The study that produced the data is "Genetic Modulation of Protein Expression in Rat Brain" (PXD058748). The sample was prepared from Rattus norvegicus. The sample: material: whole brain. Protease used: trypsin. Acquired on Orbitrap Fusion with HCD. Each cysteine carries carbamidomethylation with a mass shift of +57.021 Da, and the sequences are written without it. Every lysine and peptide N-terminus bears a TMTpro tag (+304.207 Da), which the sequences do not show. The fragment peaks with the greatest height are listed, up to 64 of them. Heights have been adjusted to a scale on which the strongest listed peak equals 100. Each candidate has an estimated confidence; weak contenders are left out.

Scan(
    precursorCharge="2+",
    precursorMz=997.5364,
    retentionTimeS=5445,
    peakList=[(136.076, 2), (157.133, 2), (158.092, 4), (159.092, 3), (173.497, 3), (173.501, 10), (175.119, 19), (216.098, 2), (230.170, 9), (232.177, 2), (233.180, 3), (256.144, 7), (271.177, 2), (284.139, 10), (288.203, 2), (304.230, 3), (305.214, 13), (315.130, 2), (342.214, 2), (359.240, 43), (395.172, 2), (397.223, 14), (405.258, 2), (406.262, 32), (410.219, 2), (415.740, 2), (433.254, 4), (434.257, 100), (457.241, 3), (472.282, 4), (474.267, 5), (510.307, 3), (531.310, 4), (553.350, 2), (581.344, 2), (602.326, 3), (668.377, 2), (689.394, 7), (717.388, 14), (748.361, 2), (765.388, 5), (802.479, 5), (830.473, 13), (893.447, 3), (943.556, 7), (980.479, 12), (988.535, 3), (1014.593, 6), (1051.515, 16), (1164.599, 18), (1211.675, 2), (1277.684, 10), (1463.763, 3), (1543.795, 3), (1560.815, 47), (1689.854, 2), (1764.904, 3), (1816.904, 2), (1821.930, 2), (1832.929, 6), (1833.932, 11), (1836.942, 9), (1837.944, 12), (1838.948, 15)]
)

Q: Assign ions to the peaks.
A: 175.12 y1, 288.20 y2, 359.24 y3, 474.27 y4, 602.33 y5, 765.39 y6, 893.45 y7, 980.48 y8, 1051.52 y9, 1164.60 y10, 1277.68 y11, 1463.76 y12, 1560.82 y13, 434.26 b1, 531.31 b2, 717.39 b3, 830.47 b4, 943.56 b5, 1014.59 b6, 158.09 y1-NH3, 271.18 y2-NH3, 342.21 y3-NH3, 457.24 y4-NH3, 748.36 y6-NH3, 1543.80 y13-NH3, 1211.68 b8-H2O, 1689.85 b12-NH3, 406.26 a1, 689.39 a3, 802.48 a4, 988.54 p-H2O(2+), 216.10 int(SQ), 256.14 int(PW-CO), 284.14 int(PW), 315.13 int(QDA), 397.22 int(PWL), 510.31 int(PWLL), 581.34 int(PWLLA), 668.38 int(PWLLAS), 136.08 imm Y, 159.09 imm W, 305.21 tag ion

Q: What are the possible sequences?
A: EPWLLASQYQDAIR
How sure: confident

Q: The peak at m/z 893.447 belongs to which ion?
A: Peak at m/z 893.447, assigned y7: the last 7 residues (QYQDAIR), charge 1+.